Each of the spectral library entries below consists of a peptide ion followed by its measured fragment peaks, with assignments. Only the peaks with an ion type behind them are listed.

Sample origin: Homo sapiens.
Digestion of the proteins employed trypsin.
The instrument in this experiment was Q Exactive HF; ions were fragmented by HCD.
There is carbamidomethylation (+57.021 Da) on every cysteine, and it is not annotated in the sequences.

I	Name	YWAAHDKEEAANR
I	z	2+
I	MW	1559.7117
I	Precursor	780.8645
mass;Rel. Int.;assignment
110.071;306;Imm-H
136.076;267;Imm-Y
159.092;188;Imm-W
175.119;433;y1
209.103;151;AH internal
253.094;159;HD internal
272.134;72;y2-NH3
280.139;122;AAH internal
289.163;76;y2
322.155;669;a2
324.130;134;AHD internal
329.160;63;WAA internal
350.149;823;b2
360.198;88;y3
381.187;69;HDK internal
395.168;99;AAHD internal
421.187;648;b3
431.237;361;y4
492.227;184;b4
535.255;828;y9 2+
560.278;284;y5
570.773;547;y10 2+
601.291;181;a5
606.292;852;y11 2+
629.283;182;b5
689.323;286;y6
699.328;329;y12 2+
744.310;216;b6
771.858;140;precursor-H2O 2+
772.352;248;precursor-NH3 2+
817.417;614;y7
872.407;80;b7
932.443;999;y8
1069.503;974;y9
1130.498;78;b9
1140.538;481;y10
1211.574;658;y11
Estimated confidence: 99%

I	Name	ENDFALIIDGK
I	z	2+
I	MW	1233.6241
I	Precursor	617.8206
mass;Rel. Int.;assignment
102.055;139;a1
120.081;999;Imm-F
129.102;259;y1-H2O
130.086;154;y1-NH3
147.113;224;y1
157.134;51;AL-CO internal
185.129;78;AL internal
199.181;71;LI-CO internal
204.134;250;y2
226.082;195;b2-H2O
227.175;62;LI internal
298.212;55;ALI internal
319.161;251;y3
334.139;54;DFA internal
341.109;206;b3-H2O
359.119;59;b3
432.244;253;y4
488.176;103;b4-H2O
545.330;221;y5
559.215;100;b5-H2O
658.415;206;y6
729.450;198;y7
876.526;71;y8
991.549;85;y9
Estimated confidence: 99%

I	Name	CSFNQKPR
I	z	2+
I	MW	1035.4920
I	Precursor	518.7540
mass;Rel. Int.;assignment
101.071;421;Imm-Q
112.087;126;Imm-R-NH3
120.081;209;Imm-F
133.043;195;a1
158.093;188;y1-NH3
175.119;999;y1
220.075;187;a2
248.070;179;b2
272.171;405;y2
509.743;119;precursor-H2O 2+
528.332;123;y4
642.369;235;y5
789.442;255;y6
876.481;122;y7
Estimated confidence: 99%

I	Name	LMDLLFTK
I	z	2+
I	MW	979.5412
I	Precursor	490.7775
mass;Rel. Int.;assignment
104.053;122;Imm-M
120.081;289;Imm-F
129.102;193;y1-H2O
130.086;74;y1-NH3
147.113;229;y1
199.181;46;LL-CO internal
201.123;174;DL-CO internal
217.137;999;a2
221.127;29;FT-CO internal
227.176;67;LL internal
229.118;234;DL internal
230.150;64;y2-H2O
233.165;43;LF-CO internal
245.132;126;b2
247.074;76;MD internal
248.160;289;y2
249.123;55;FT internal
261.158;66;LF internal
342.148;29;b3-H2O
342.202;283;DLL internal
360.158;257;b3
377.222;82;y3-H2O
395.227;398;y3
445.248;34;a4
473.244;57;b4
508.313;172;y4
621.398;205;y5
718.410;75;y6-H2O
736.425;723;y6
849.456;37;y7-H2O
867.465;373;y7
Estimated confidence: 99%